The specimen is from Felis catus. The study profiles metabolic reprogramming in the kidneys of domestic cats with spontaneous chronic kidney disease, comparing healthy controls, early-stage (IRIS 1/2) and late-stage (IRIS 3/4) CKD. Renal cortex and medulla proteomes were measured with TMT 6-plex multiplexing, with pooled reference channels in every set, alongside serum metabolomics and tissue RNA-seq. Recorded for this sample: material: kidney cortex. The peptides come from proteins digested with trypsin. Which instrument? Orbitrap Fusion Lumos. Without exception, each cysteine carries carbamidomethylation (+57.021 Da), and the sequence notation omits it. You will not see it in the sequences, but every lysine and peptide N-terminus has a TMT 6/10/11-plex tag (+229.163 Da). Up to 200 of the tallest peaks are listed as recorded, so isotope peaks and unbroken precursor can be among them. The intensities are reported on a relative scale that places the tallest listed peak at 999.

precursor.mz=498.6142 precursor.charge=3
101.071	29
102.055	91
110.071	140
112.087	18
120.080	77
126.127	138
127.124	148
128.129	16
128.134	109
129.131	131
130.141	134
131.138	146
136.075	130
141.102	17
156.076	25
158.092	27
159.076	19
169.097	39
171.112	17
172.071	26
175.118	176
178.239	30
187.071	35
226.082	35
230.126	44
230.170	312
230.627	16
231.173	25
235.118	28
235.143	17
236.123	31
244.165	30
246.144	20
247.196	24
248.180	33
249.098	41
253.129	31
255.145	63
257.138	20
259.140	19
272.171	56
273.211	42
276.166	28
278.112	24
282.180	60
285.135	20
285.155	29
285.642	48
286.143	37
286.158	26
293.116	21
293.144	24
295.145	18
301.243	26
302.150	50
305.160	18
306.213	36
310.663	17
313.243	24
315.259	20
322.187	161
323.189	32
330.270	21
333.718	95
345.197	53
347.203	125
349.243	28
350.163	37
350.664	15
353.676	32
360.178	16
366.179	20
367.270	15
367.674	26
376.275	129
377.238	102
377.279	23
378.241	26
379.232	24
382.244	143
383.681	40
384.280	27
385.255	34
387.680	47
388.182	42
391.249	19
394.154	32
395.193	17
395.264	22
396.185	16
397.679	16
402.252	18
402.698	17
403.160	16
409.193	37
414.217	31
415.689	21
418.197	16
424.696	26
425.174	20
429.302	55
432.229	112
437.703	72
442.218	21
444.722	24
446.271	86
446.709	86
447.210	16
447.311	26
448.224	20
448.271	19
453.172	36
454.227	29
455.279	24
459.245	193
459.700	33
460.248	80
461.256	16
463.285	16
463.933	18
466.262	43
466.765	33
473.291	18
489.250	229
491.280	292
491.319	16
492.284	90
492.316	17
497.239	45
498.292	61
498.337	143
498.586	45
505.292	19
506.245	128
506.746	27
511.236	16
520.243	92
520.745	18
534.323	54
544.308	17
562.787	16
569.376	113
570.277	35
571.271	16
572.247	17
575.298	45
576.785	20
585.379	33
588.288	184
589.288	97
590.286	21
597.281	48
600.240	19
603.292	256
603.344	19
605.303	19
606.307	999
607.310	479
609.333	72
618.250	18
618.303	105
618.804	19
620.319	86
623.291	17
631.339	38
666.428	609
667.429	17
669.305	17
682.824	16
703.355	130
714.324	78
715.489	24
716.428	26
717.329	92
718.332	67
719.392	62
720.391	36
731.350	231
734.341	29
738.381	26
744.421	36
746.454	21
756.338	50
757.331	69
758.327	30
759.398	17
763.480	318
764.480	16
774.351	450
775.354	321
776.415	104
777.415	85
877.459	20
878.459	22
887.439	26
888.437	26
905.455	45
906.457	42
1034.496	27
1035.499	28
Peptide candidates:
1. DSGNQPPALLPR	99%
Mods: only the fixed ones | Calculated mass: 1492.8201 Da | Intensity explained: 32% | Cleavages seen: 10 of 11 | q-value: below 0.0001 | Organism: Felis catus
Ions assigned:
y1: 175.118
y2: 272.171
y3: 385.255
y5: 569.376
y6: 666.428
y6^2+: 333.718
y7: 763.480
y7^2+: 382.244
y8^2+: 446.271
b1: 345.197
b2: 432.229
b3: 489.250
b4: 603.292
b5: 731.350
y1-17: 158.092
y2-17: 255.145
y7-17: 746.454
b2-18: 414.217
b5-17: 714.324
a4: 575.298
a5: 703.355
int PAL: 282.180
int PPAL: 379.232
int PALL: 395.264
int PPALL: 492.316
imm. Q: 101.071
imm. R-17: 112.087
intact tag: 230.170
reporter: 126.127
reporter: 127.124
reporter: 128.129
reporter: 128.134
reporter: 129.131
reporter: 130.141
reporter: 131.138
intact tag isotope: 231.173
y6 isotope: 667.429
y7 isotope: 764.480
Likely also present: FNDLGEEHFR (3+), giving y2 322.187, y3 459.245, b2 491.280, y4 588.288, b3 606.307, y5 717.329, b4 719.392, y6 774.351, b5 776.415, y7 887.439, b6 905.455, b7 1034.496